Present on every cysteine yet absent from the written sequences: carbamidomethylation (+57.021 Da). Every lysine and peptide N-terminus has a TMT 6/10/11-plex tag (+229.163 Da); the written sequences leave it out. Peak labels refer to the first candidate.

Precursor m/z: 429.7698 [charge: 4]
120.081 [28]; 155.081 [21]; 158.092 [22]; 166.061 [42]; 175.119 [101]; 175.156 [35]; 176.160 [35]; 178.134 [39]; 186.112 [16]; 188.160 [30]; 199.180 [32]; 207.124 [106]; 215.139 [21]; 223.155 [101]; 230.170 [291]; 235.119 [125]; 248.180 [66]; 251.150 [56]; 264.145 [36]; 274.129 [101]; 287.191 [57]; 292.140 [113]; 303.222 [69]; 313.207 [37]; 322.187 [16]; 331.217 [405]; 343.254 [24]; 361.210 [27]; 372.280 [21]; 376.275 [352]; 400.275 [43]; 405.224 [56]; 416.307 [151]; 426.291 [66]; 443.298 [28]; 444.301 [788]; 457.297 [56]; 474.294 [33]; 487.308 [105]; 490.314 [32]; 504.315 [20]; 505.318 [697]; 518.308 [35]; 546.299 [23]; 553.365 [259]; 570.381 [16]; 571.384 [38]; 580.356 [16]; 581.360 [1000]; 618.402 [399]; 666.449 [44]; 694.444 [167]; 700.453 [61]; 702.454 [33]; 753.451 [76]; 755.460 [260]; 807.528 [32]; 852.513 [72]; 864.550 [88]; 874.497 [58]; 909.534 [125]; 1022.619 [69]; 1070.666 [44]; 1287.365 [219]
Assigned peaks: 581.360: b3, 444.301: b2, 505.318: y2, 331.217: b1, 618.402: y3, 376.275: y1, 230.170: intact tag, 755.460: y4, 553.365: a3, 694.444: b4, 416.307: a2, 235.119: internal PH, 909.534: y6, 292.140: internal GPH, 207.124: internal PH-28, 487.308: y2-18, 223.155: internal LH-28, 864.550: b6, 852.513: y5, 303.222: a1, 1022.619: y7, 426.291: b2-18, 405.224: internal IGPH, 251.150: internal LH, 666.449: a4, 807.528: b5, 155.081: internal GP
Putative peptide: TLHIIGPHIEK
Confidence in the match: 99%
Close rivals: none
Formula: C74[13C]8H136N18[15N]2O19
Calculated monoisotopic mass: 1715.0500 Da
Precursor error: +0.1 ppm
Bonds covered: 10 of 10
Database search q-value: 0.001
Order not fixed by the main ion series: none

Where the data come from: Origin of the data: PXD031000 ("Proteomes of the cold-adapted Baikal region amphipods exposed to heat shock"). Recorded for this sample: organism: Eulimnogammarus verrucosus; material: whole body; mixed conditions: heat shock (24.6 °C, 24 h), control 6 °C before and after exposition, pooled reference. The digesting enzyme was trypsin. The spectra were recorded on Q Exactive. Where isotope peaks gave a fragment's charge, it was converted to its singly charged m/z.